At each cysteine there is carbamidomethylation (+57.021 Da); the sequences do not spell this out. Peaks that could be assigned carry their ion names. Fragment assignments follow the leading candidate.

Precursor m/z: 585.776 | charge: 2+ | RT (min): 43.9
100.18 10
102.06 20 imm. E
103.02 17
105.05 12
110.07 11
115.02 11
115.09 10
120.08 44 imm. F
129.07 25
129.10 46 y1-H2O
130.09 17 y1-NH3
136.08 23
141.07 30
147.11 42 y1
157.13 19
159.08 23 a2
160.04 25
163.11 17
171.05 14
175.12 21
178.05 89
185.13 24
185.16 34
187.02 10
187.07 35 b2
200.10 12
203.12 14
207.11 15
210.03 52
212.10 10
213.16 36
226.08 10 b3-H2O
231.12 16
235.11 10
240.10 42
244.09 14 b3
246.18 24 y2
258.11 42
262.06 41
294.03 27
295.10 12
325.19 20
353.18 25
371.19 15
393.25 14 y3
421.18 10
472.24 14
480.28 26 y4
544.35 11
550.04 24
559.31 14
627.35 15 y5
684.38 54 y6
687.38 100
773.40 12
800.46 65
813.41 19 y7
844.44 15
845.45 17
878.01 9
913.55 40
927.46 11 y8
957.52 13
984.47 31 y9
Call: ADGNEGFSFVK
Probability: 99%
Lower-ranked matches: nothing close
Molecular formula: C52H75N13O18 | Explained intensity: 28% | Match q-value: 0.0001 | Observed mass: 1169.537 Da

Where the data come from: Digest: trypsin. How were the spectra acquired? On Q Exactive, using HCD.